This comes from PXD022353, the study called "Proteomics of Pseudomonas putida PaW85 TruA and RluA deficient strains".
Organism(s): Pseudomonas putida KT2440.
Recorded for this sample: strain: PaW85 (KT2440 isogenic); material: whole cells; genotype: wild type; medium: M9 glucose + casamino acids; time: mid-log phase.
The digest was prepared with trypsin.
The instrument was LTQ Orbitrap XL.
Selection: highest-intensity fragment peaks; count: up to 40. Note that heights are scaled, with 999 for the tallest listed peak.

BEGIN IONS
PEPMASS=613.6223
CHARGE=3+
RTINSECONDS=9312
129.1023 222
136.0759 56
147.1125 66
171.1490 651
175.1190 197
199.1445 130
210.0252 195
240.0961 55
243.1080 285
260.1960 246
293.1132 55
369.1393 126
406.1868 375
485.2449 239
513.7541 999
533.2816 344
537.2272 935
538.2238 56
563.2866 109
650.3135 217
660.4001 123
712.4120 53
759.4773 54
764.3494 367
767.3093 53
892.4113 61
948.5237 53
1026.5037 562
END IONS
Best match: GGQYEVLAEQNLMC[+57.0215]AR
Assignment confidence: 90%
PTMs: carbamidomethylation on C14
Chemical formula: C76H123N23O26S2
Calculated mass: 1837.8451 Da
Error: -0.0 ppm
Backbone bonds with an ion: 7 of 15
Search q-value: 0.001
Protein match: Molybdopterin synthase sulfur carrier subunit (moaD, Q88NB9)
Residues: 41-56
Organism: Pseudomonas putida
Residues whose order the peaks leave open: G1-Q3, Y4-E9, C14-A15
Peak assignments: y1+ (175.1190), y3+ (406.1868), y4+ (537.2272), y5+ (650.3135), y6+ (764.3494), y7+ (892.4113), b3+ (243.1080), imm. Y (136.0759)